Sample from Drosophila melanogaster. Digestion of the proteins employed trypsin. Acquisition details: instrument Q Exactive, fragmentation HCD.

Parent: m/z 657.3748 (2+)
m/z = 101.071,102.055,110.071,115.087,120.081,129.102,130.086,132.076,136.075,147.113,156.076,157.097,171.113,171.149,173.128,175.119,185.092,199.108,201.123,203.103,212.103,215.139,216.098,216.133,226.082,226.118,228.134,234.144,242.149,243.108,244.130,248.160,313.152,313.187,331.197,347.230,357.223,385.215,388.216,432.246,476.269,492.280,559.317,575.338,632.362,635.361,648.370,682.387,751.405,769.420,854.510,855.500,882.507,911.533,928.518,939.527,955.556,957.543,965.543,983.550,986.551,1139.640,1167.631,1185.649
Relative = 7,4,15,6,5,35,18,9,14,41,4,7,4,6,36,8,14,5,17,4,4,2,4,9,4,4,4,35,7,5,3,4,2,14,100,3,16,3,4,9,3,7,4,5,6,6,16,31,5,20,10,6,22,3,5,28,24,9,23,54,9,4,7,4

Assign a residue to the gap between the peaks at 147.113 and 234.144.
Gap 87.031: serine (S), residue mass 87.032.

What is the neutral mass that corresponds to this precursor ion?
Applying (m/z − 1.00728) × 2 yields 1312.735 Da.

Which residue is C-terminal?
Lysine, written K.

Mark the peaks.
147.11 is y1 +K, 234.14 is y2 +S, 331.20 is y3 +P, 432.25 is y4 +T, 632.36 is y6 +SL, 201.12 is b2 +SI, 357.22 is b3 +R, 682.39 is b6 +PID, 769.42 is b7 +S, 385.22 is b7^2+, 882.51 is b8 +L, 983.55 is b9 +T, 492.28 is b9^2+, 1167.63 is b11 +PS, 129.10 is y1-H2O, 130.09 is y1-NH3, 216.13 is y2-H2O, 313.19 is y3-H2O, 751.41 is b7-H2O, 965.54 is b9-H2O, 173.13 is a2, 854.51 is a8, 955.56 is a9, 1139.64 is a11, 648.37 is parent-H2O^2+, 157.10 is int PS-CO, 171.11 is int TP-CO, 185.09 is int PS, 199.11 is int TP, 215.14 is int LT

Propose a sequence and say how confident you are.
SIRPIDSLTPSK
Confidence: very strong

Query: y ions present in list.
y1, y2, y3, y4 and y6.

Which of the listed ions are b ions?
b2, b3, b6, b7, b8, b9 and b11.